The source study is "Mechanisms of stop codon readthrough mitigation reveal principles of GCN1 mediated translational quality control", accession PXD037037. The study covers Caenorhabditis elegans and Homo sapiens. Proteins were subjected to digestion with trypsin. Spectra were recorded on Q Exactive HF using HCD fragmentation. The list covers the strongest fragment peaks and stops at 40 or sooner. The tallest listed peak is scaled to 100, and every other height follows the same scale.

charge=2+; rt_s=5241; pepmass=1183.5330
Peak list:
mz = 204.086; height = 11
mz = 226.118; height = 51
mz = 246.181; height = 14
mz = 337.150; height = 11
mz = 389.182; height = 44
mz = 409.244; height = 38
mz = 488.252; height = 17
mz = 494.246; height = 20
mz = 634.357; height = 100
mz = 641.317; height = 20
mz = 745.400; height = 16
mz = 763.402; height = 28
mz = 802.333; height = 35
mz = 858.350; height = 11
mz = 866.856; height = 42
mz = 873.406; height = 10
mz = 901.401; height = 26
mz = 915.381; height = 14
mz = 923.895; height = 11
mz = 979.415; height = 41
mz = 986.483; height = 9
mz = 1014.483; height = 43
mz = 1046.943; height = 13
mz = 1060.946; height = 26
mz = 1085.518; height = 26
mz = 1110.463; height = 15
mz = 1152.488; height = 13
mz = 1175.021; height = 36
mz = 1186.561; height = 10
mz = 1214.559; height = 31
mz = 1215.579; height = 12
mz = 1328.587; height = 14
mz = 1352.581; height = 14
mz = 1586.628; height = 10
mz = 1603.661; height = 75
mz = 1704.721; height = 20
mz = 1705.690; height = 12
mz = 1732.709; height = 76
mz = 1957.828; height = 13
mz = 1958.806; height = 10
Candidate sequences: not identified